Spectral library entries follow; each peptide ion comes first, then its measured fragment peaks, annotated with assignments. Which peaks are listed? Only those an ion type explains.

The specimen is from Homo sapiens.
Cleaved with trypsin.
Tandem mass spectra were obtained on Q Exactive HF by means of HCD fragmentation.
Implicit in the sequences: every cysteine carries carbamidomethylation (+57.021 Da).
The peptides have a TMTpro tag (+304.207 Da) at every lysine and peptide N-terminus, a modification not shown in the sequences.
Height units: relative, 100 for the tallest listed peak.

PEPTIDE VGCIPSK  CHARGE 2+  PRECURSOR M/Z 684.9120
218.059 3 "internal GC"
305.215 28 "whole tag"
376.288 22 "a1"
404.283 34 "b1"
451.320 40 "y1"
461.304 13 "b2"
538.350 9 "y2"
593.342 12 "a3"
617.398 3 "y3-18"
621.336 53 "b3"
635.406 100 "y3"
706.426 27 "a4"
734.420 43 "b4"
748.491 9 "y4"
908.517 3 "y5"
918.502 5 "b6"
965.544 16 "y6"
Chance of being right: 99%

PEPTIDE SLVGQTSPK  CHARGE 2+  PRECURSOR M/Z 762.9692
305.214 21 "whole tag"
364.251 5 "a1"
392.247 45 "b1"
451.320 24 "y1"
477.336 9 "a2"
487.321 6 "b2-18"
505.331 41 "b2"
548.373 100 "y2"
576.405 9 "a3"
604.400 47 "b3"
635.405 28 "y3"
661.422 14 "b4"
736.455 22 "y4"
753.966 5 "precursor-18^2"
754.459 5 "precursor-17^2"
789.480 29 "b5"
847.493 4 "y5-17"
864.509 7 "y5"
872.521 4 "b6-18"
890.529 19 "b6"
921.533 32 "y6"
949.568 6 "a7"
959.550 11 "b7-18"
977.560 19 "b7"
1020.605 10 "y7"
1133.694 6 "y8"
Chance of being right: 99%

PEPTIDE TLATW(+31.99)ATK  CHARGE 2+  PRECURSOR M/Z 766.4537
305.214 77 "whole tag"
378.267 16 "a1"
406.262 85 "b1"
451.321 100 "y1"
491.352 11 "a2"
501.336 13 "b2-18"
519.347 52 "b2"
552.368 46 "y2"
590.384 64 "b3"
623.406 30 "y3"
691.433 19 "b4"
757.450 13 "precursor-18^2"
824.449 34 "y4-17"
841.474 23 "y4"
881.502 8 "a5"
891.489 10 "b5-18"
909.503 35 "b5"
942.524 39 "y5"
980.539 32 "b6"
1013.562 35 "y6"
1081.589 22 "b7"
1126.644 25 "y7"
Chance of being right: 90%

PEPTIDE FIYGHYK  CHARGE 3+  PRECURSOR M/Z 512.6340
110.072 100 "imm. H"
120.081 4 "imm. F"
136.076 27 "imm. Y"
167.093 10 "internal GH-28"
195.088 6 "internal GH"
273.135 4 "internal HY-28"
301.130 3 "internal HY"
305.215 11 "whole tag"
358.151 4 "internal YGH"
376.225 7 "y3^2"
404.735 2 "y4^2"
424.288 9 "a1"
451.321 37 "y1"
452.284 38 "b1"
461.759 2 "b5^2"
537.373 5 "a2"
565.368 28 "b2"
614.384 40 "y2"
700.438 3 "a3"
728.432 14 "b3"
751.444 4 "y3"
785.453 34 "b4"
808.466 5 "y4"
894.517 2 "a5"
922.515 2 "b5"
971.529 3 "y5"
Chance of being right: 99%